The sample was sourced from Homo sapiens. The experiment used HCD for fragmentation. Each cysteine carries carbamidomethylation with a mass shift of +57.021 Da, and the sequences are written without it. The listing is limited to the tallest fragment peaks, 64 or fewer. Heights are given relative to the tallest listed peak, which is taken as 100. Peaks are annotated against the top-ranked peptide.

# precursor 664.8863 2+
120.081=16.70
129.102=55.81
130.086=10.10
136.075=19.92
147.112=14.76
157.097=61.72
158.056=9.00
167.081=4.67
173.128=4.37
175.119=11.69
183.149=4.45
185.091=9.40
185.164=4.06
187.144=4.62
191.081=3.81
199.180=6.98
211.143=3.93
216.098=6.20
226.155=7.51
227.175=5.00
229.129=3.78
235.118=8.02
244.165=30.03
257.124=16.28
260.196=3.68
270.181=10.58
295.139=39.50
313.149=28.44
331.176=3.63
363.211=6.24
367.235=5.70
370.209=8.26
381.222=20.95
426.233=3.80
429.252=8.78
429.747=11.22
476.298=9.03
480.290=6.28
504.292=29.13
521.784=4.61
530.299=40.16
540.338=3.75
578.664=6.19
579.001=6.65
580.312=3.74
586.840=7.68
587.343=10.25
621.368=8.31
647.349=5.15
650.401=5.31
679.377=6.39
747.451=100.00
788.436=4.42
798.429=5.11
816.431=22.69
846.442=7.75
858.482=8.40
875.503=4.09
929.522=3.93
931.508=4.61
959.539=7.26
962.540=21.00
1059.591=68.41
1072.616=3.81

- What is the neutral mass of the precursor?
  (m/z − 1.00728) × 2 = 1327.758 Da.

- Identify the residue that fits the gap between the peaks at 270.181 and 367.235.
  The two peaks differ by 97.054; this matches proline (P), residue mass 97.053.

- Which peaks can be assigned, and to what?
  147.112 (y1) | 244.165 (y2) | 381.222 (y3) | 480.290 (y4) | 650.401 (y6) | 747.451 (y7) | 875.503 (y8) | 962.540 (y9) | 1059.591 (y10) | 530.299 (y10²⁺) | 586.840 (y11²⁺) | 157.097 (b1) | 270.181 (b2) | 367.235 (b3) | 679.377 (b6) | 130.086 (y1-NH3) | 226.155 (y2-H2O) | 363.211 (y3-H2O) | 858.482 (y8-NH3) | 429.747 (y8-NH3²⁺) | 521.784 (y10-NH3²⁺) | 129.102 (a1) | 167.081 (int PS-H2O) | 183.149 (int LP-CO) | 185.091 (int PS) | 211.143 (int LP) | 216.098 (int SQ) | 235.118 (int HP) | 295.139 (int PSQ-H2O) | 313.149 (int PSQ) | 426.233 (int LPSQ) | 504.292 (int PGLVH) | 587.343 (y11²⁺ iso1)

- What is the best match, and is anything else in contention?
  (carb)-ILPSQPGLVHPK (99%)